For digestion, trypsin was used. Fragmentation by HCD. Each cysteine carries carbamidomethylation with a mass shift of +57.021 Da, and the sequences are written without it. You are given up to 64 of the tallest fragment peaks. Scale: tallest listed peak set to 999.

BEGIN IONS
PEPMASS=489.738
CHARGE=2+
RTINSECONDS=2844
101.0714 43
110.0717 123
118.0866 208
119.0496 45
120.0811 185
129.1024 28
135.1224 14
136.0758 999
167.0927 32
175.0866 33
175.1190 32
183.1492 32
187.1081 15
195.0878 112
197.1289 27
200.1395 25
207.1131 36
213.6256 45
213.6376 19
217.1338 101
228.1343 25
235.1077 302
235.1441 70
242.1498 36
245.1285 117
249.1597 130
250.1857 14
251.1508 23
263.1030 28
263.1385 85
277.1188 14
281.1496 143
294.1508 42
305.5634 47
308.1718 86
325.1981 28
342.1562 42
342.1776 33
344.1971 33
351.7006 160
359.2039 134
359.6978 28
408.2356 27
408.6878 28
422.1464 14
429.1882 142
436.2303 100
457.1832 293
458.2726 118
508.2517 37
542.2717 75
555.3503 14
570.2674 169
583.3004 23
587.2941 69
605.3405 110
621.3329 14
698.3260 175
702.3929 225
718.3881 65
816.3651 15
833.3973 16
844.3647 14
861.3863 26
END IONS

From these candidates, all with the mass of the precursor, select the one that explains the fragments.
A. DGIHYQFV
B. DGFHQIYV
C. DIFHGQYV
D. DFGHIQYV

Answer: D
Matched b and y fragment ions: 2 for A, 5 for B, 5 for C and 7 for D.

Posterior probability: 0.95
Matched peaks: 118.0866 = y1; 281.1496 = y2; 263.1030 = b2; 457.1832 = b4; 570.2674 = b5; 698.3260 = b6; 861.3863 = b7; 263.1385 = y2-H2O; 844.3647 = b7-NH3; 235.1077 = a2; 429.1882 = a4; 542.2717 = a5; 833.3973 = a7; 167.0927 = int(GH-CO); 195.0878 = int(GH); 242.1498 = int(IQ); 251.1508 = int(HI); 308.1718 = int(GHI); 342.1562 = int(FGH); 436.2303 = int(GHIQ); 101.0714 = Imm-Q; 110.0717 = Imm-H; 120.0811 = Imm-F; 136.0758 = Imm-Y